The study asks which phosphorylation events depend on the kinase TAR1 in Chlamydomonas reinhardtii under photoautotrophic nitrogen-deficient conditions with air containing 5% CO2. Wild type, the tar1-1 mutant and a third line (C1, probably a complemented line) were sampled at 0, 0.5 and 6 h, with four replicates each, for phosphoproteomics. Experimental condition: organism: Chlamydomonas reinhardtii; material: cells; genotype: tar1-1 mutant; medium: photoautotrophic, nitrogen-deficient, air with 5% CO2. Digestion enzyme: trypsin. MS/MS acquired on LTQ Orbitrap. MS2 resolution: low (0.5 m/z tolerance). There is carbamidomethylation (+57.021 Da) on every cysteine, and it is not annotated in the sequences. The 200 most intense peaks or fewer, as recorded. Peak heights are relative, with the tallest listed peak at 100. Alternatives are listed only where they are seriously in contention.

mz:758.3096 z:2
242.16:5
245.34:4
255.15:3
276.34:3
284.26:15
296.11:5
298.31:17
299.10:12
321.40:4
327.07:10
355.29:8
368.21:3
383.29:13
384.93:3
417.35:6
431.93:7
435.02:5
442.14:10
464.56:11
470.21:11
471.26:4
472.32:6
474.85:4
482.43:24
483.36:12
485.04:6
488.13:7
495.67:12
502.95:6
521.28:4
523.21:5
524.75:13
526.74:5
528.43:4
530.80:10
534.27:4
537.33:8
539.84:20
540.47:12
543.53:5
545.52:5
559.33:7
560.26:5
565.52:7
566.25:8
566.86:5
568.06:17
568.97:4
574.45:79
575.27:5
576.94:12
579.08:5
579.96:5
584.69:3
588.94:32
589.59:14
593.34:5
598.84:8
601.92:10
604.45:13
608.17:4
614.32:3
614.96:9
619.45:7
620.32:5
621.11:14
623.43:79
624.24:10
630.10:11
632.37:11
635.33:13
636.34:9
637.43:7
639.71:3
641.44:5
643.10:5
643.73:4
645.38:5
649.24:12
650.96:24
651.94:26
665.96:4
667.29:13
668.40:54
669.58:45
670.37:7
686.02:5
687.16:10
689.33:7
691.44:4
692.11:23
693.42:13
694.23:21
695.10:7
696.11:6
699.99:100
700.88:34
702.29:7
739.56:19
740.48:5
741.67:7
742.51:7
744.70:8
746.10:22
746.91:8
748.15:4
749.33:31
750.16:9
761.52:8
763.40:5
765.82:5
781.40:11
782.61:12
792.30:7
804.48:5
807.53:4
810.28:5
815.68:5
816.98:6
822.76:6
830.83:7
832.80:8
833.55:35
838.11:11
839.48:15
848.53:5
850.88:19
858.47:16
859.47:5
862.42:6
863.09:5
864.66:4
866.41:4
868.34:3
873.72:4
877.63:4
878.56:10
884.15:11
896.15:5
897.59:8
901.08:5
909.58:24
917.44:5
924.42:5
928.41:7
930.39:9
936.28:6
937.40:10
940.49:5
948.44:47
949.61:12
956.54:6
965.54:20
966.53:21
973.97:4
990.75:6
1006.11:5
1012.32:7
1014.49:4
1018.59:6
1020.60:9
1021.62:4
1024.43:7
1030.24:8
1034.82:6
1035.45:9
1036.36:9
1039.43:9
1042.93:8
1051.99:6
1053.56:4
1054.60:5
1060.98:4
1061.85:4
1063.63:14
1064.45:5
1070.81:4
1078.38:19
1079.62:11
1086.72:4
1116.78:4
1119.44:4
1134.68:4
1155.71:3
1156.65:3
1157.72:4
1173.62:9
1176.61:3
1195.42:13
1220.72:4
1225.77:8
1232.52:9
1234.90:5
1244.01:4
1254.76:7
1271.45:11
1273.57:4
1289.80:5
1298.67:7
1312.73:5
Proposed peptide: GDS[Phospho]LDS[Phospho]LGEVVHK - almost certain, 99%
PTMs: phosphorylation on S3 and phosphorylation on S6
Calculated monoisotopic mass: 1514.6055 Da
Mass error: -0.6 ppm
Matched intensity: 22%
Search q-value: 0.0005
Neutral mass: 1514.605 Da
Peak identities: 284.26 y2, 383.29 y3, 482.43 y4, 668.40 y6, 781.40 y7, 948.44 y8, 1063.63 y9, 1176.61 y10, 588.94 y10^2, 568.06 b5, 1232.52 b11, 965.54 y9-H3PO4, 623.43 y11-H3PO4^2, 242.16 b3-H3PO4, 355.29 b4-H3PO4, 470.21 b5-H3PO4, 936.28 b9-H3PO4, 1035.45 b10-H3PO4, 1271.45 b12-H3PO4, 749.33 prec-H2O^2, 471.26 b5-H3PO4 isotope, 568.97 b5 isotope, 949.61 y8 isotope, 1064.45 y9 isotope